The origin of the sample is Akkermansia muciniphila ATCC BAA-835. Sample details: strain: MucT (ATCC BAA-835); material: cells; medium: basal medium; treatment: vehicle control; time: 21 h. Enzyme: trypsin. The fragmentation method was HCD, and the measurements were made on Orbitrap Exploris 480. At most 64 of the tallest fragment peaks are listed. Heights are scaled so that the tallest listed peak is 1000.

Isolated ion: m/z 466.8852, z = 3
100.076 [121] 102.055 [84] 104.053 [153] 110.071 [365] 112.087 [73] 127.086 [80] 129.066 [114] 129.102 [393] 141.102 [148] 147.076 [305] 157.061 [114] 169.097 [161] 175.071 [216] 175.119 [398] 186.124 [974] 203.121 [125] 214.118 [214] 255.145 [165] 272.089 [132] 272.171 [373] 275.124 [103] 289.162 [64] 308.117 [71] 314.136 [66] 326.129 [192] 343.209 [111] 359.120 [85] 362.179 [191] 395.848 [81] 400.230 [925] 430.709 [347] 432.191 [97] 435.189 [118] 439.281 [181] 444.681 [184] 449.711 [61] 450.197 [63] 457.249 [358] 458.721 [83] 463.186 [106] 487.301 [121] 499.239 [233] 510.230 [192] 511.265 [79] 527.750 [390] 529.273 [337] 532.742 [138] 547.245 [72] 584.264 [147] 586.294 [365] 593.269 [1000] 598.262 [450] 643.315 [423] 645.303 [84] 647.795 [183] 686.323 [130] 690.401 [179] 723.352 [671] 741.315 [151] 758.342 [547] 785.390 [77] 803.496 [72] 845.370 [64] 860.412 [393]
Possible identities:
- NVMGHHHEGGAPR 0.99
Mods: none
Calculated mass: 1397.6371 Da
Mass error: -2.4 ppm
Intensity explained: 60%
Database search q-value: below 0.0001
Protein: ABC transporter related (Amuc_0361, B2UMZ4)
Protein positions: 749-761
Taxon: Akkermansia muciniphila
Measured neutral mass: 1397.634 Da
Residues whose order the peaks leave open: N1-V2
Labelled peaks: 102.055 Imm-E; 104.053 Imm-M; 110.071 Imm-H; 112.087 Imm-R-NH3; 129.066 int(GA); 141.102 int(AP-CO); 169.097 int(AP); 175.119 y(1); 186.124 a(2); 214.118 b(2); 255.145 y(2)-NH3; 272.171 y(2); 275.124 int(HH); 326.129 int(MGH); 343.209 y(3); 362.179 y(7)²⁺; 395.848 y(11)³⁺; 400.230 y(4); 430.709 y(8)²⁺; 457.249 y(5); 463.186 b(8)-NH3²⁺; 499.239 y(9)²⁺; 527.750 y(10)²⁺; 584.264 y(11)-H2O²⁺; 586.294 y(6); 593.269 y(11)²⁺; 723.352 y(7); 860.412 y(8)